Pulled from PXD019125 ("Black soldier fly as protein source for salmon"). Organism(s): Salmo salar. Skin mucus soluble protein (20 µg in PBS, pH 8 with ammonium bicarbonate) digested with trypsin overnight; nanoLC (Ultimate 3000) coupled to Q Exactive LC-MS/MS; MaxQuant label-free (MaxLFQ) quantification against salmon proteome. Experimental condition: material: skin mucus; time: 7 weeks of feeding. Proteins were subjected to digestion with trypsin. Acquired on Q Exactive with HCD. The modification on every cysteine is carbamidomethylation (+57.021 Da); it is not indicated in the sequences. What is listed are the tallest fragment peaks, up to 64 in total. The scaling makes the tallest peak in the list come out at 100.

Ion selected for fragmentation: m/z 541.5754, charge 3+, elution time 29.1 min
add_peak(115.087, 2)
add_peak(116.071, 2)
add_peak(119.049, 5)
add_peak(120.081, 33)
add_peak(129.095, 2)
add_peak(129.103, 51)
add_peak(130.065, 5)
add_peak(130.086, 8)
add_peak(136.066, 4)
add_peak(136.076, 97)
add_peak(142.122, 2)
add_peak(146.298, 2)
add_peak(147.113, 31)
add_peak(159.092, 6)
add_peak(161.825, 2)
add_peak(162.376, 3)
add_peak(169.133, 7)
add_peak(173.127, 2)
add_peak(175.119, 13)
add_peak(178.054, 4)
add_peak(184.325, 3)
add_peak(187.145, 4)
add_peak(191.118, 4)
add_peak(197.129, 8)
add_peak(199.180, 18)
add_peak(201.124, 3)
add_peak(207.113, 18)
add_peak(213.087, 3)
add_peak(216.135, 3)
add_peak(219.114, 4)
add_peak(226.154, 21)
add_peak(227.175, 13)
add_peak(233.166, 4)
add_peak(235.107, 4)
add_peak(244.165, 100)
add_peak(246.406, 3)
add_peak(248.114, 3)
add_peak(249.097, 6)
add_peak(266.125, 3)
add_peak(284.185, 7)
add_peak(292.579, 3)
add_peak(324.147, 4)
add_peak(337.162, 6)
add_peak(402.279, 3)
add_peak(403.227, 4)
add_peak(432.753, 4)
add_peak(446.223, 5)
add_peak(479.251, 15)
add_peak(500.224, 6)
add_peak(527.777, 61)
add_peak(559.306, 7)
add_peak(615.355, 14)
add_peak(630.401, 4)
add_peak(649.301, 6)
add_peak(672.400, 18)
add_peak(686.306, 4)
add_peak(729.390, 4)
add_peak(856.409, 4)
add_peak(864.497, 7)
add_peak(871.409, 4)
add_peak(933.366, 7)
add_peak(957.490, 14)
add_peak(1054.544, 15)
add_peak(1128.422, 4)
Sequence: YAQHWCSMLSDPK [99%]
Chemical formula: C71H103N19O21S2
Theoretical neutral mass: 1621.7017 Da
Explained intensity: 53%
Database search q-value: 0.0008
Residues whose order the peaks leave open: Y1-A2, Q3-H4, C6-S7, S10-D11
Fragment ions: 244.165 -> y2 | 136.076 -> immonium Y | 129.103 -> y1-H2O | 147.113 -> y1 | 226.154 -> y2-H2O | 207.113 -> a2 | 130.086 -> y1-NH3 | 559.306 -> y5 | 933.366 -> b7 | 500.224 -> b4 | 337.162 -> y6-NH3²⁺ | 159.092 -> immonium W | 446.223 -> y4 | 686.306 -> b5 | 324.147 -> int(HW) | 235.107 -> b2 | 201.124 -> int(LS) | 266.125 -> int(QH) | 213.087 -> int(DP) | 173.127 -> int(LS-CO)